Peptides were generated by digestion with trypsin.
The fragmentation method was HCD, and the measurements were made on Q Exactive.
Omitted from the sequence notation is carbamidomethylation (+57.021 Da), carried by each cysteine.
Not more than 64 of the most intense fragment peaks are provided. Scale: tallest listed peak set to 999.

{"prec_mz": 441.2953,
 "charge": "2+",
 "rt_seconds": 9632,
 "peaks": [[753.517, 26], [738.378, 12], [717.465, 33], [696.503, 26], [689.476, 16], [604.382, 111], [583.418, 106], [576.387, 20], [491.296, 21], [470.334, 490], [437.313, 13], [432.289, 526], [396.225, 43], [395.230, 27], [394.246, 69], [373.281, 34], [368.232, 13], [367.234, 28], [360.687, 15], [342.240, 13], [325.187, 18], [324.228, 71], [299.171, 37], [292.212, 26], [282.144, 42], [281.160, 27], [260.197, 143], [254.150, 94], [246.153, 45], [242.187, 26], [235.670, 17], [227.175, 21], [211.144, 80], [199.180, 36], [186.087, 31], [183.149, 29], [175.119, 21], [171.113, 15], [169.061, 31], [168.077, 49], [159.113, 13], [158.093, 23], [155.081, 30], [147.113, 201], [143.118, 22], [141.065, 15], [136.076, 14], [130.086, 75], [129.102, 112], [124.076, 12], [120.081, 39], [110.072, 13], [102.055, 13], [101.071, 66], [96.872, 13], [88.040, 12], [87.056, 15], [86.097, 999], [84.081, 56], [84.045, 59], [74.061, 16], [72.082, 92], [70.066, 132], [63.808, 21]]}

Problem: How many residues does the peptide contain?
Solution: Peptide length = 8 residues.

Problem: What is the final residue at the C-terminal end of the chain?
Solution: Residue: lysine (K).

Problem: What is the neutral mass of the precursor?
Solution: 880.576 Da, calculated as (m/z − 1.00728) × 2.

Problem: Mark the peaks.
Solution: 70.066: imm(P), 84.045: imm(Q-NH3), 84.081: imm(K-NH3), 86.097: imm(L/I), 101.071: a1, 129.102: y1-H2O, 130.086: y1-NH3, 143.118: internal GI-CO, 147.113: y1, 158.093: a2, 168.077: b2-H2O, 169.061: b2-NH3, 171.113: internal GI, 183.149: internal LP-CO, 186.087: b2, 199.180: internal IL-CO, 211.144: internal LP, 227.175: internal IL, 235.670: y4(2+), 242.187: y2-H2O, 260.197: y2, 281.160: b3-H2O, 282.144: b3-NH3, 292.212: y5(2+), 299.171: b3, 324.228: internal ILP, 373.281: y3, 394.246: b4-H2O, 395.230: b4-NH3, 432.289: prec-H2O(2+), 437.313: internal ILPL, 470.334: y4, 491.296: b5-H2O, 583.418: y5, 604.382: b6-H2O, 696.503: y6, 717.465: b7-H2O, 753.517: y7

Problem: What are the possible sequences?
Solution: QGILPLLK - 99%